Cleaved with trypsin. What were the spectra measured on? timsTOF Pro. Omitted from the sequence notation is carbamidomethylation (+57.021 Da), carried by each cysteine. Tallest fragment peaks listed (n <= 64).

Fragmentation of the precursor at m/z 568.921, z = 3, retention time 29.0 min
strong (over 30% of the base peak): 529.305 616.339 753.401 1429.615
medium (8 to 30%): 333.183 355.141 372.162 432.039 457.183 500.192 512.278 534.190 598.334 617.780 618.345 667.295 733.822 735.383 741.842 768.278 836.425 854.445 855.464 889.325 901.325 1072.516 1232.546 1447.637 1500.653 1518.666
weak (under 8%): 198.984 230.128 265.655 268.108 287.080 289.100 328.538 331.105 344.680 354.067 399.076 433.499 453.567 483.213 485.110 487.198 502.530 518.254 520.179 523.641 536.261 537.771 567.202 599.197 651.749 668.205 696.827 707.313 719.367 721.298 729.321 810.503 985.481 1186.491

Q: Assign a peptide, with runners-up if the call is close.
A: WANTCSMTHSPVSAR (prob. 99%)

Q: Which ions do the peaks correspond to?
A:
a2 230.128
y3 333.183
b3-NH3 355.141
b3 372.162
SMTH internal 457.183
y13+++ 483.213
y5-NH3 512.278
y5 529.305
y6-H2O 598.334
y6 616.339
y12++ 667.295
b13-H2O++ 721.298
y7-H2O 735.383
y7 753.401
y8-H2O 836.425
y8 854.445
y9 985.481
y10 1072.516
y11 1232.546
y13-H2O 1429.615
y13 1447.637
y14-H2O 1500.653
y14 1518.666